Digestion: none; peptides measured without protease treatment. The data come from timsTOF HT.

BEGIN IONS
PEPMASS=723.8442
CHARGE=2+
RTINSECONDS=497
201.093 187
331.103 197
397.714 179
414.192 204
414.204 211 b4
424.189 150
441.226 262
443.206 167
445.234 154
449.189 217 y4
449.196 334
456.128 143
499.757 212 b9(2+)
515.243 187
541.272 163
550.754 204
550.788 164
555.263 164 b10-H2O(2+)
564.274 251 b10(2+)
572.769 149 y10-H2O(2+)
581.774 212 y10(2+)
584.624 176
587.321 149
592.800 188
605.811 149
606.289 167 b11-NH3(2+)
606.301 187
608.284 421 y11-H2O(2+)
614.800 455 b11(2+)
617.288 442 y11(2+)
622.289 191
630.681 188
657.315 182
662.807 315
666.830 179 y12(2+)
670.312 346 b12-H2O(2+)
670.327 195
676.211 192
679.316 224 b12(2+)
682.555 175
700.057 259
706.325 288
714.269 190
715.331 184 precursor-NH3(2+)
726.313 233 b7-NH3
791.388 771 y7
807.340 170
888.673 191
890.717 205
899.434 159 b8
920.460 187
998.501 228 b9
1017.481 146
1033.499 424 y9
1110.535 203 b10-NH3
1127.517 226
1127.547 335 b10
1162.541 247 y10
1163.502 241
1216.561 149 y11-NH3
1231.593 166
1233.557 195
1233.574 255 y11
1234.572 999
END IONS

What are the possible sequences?
NVAENQSRVETEA
Match probability: 0.99

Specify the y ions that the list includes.
y4, y7, y9, y10, y11 and y12.

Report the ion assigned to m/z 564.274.
Ion b10(2+) is the peak at m/z 564.274: the first 10 residues (NVAENQSRVE), charge 2+.

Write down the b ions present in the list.
b4, b8, b9, b10, b11 and b12.

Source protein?
Peptidyl-prolyl cis-trans isomerase FKBP4 (Fkbp4, P30416), residues 446 to 458.